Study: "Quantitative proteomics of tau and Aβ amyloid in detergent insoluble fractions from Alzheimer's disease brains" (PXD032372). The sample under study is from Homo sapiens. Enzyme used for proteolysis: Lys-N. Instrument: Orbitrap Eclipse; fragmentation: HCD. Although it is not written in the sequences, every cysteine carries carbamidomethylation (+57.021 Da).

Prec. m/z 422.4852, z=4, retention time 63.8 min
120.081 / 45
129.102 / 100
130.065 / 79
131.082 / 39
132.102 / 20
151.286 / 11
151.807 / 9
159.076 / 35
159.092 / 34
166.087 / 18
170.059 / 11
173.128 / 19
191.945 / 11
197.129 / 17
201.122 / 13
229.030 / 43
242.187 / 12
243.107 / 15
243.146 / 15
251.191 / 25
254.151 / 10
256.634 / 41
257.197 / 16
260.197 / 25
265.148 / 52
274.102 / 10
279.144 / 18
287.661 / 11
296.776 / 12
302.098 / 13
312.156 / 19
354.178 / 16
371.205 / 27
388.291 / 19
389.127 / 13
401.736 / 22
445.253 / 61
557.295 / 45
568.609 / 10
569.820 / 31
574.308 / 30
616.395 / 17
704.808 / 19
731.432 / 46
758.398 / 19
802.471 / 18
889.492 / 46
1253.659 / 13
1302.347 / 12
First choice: KNQWQLSADDLKKL (confidence 99%)
Modified residues: none; Elemental formula: C75H123N21O23; Theoretical neutral mass: 1685.9101 Da; Precursor mass error: +1.0 ppm; Cleavages seen: 11 of 13; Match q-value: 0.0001; Protein match: 2',3'-cyclic-nucleotide 3'-phosphodiesterase (CNP, P09543); Protein positions: 164-177; Taxon: Homo sapiens
Peak labels: y1 = 132.102; imm. W = 159.092; y2-18 = 242.187; b2 = 243.146; y4^2+ = 251.191; y2 = 260.197; SAD internal = 274.102; b4^2+ = 279.144; ADD internal = 302.098; b3-17 = 354.178; b3 = 371.205; y3 = 388.291; SADD internal = 389.127; y7^2+ = 401.736; y8^2+ = 445.253; y5 = 616.395; y6 = 731.432; y7 = 802.471; y8 = 889.492